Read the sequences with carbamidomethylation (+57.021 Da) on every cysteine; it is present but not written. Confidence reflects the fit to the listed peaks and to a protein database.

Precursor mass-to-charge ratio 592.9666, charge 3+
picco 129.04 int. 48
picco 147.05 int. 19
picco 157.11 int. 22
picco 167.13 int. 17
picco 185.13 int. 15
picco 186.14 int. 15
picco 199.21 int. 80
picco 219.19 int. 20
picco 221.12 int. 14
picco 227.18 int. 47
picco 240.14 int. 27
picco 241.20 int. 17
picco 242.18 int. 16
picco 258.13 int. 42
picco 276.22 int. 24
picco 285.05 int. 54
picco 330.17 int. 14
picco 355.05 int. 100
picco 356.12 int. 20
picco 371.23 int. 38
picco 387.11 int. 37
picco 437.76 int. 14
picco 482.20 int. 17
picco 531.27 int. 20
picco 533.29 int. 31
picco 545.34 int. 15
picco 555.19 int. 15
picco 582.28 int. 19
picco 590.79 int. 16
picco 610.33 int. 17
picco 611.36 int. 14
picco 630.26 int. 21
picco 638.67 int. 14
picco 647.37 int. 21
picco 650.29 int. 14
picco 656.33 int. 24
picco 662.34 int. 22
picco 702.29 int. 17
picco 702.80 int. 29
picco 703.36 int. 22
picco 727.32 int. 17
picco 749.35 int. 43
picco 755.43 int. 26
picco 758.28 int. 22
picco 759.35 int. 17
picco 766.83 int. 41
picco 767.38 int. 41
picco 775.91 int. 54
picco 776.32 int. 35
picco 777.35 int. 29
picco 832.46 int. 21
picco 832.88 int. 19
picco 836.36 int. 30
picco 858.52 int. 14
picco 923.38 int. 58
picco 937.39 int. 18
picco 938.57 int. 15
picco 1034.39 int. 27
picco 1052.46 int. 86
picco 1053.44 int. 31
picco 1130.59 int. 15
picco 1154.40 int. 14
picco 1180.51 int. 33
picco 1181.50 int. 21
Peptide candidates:
1. LLEQLKESSSEEQEK - 99%
Mods: none
Chemical formula: C74H125N19O31
Mass error: -0.5 ppm
Share of listed intensity explained: 43%
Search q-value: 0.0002
Protein's organism: Trichodesmium erythraeum
Residues the ladder does not order: E3-Q4, E12-Q13
Marked peaks: y1-18 129.04, y1 147.05, a2 199.21, b2 227.18, y2-18 258.13, y2 276.22, y4 533.29, y10(2+) 590.79, y11(2+) 647.37, y5 662.34, y12-18(2+) 702.29, y6 749.35, y13(2+) 775.91, y14(2+) 832.46, y7 836.36, y8 923.38, y9-18 1034.39, y9 1052.46, y9 M+1 1053.44, y10 1180.51, y10 M+1 1181.50

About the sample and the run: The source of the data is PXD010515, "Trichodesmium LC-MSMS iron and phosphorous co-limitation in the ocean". Organism of origin: Trichodesmium erythraeum IMS101. The sample: strain: IMS101. Cleavage enzyme: trypsin. The mass spectrometer used for acquisition was Orbitrap Fusion. The fragment scans are low resolution (about ±0.5 m/z).